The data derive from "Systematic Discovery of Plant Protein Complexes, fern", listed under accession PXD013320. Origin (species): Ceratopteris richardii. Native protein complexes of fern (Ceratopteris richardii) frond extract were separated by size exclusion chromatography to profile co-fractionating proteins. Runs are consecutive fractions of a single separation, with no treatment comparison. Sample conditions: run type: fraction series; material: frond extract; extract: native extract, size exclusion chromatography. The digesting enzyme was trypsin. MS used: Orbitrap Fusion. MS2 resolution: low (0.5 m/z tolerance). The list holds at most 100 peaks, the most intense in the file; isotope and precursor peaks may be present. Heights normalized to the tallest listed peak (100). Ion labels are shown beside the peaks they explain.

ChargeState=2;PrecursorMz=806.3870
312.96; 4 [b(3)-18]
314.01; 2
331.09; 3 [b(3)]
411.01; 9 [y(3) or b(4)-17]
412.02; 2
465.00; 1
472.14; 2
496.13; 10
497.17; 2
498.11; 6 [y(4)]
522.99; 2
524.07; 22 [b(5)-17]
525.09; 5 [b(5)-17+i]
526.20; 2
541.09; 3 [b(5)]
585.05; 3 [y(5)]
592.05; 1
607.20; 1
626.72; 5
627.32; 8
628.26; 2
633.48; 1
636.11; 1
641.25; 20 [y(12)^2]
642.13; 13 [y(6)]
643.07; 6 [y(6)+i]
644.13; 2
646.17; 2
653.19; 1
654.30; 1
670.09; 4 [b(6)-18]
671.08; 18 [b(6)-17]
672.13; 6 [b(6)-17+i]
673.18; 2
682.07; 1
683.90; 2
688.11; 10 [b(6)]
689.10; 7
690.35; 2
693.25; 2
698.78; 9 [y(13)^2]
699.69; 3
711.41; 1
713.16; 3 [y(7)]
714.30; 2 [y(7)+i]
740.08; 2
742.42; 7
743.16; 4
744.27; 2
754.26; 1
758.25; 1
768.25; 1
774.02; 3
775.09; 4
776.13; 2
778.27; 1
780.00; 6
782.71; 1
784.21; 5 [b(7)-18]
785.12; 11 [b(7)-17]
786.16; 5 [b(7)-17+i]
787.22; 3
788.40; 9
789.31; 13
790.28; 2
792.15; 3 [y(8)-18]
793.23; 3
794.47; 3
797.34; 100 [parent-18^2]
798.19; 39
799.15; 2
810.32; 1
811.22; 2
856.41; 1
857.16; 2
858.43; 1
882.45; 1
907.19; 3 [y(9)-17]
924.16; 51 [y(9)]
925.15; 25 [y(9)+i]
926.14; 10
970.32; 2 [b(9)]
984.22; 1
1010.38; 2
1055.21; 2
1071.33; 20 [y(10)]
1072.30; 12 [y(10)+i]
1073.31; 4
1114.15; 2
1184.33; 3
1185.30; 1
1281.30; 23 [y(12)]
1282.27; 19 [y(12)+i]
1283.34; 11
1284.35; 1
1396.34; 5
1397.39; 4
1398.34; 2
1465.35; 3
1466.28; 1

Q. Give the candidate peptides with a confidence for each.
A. QSDPLFNPAGSSTYK
Match probability: 0.99
Other contenders: none close